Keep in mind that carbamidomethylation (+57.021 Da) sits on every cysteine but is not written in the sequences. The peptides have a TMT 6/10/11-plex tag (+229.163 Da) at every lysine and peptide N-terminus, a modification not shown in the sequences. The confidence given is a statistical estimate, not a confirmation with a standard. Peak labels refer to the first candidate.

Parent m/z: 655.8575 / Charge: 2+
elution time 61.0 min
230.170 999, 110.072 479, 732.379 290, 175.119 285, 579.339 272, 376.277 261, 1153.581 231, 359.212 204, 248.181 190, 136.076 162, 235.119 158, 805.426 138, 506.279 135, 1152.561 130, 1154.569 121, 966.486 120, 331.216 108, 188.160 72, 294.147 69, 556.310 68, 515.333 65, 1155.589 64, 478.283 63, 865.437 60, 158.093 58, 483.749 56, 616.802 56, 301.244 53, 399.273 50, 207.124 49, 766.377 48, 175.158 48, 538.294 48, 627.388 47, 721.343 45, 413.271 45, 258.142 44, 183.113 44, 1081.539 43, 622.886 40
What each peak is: 175.119 -> y1, 579.339 -> y5, 805.426 -> y7, 359.212 -> b1, 506.279 -> b2, 732.379 -> b4, 966.486 -> b6, 483.749 -> b6++, 158.093 -> y1-NH3, 331.216 -> a1, 478.283 -> a2, 207.124 -> int(PH-CO), 235.119 -> int(PH), 110.072 -> imm H, 230.170 -> cleaved tag
Proposed sequence: EFPEPHLGR
Reliability: good, 95%
Molecular formula: C57[13C]4H92N15[15N]O16
Calculated monoisotopic mass: 1309.6982 Da
Explained intensity: 62%
Backbone bonds with an ion: 5 of 8
Protein match: Apolipoprotein M (APOM, A0ABI7ZGX9)
Residues: 35-43
Order taken from the database: P3-E4, P5-H6, L7-G8

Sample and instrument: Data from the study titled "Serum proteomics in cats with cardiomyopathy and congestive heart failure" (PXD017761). The sample originates from Felis catus. The sample: material: serum. The digest was prepared with trypsin. Instrument for these spectra: Q Exactive.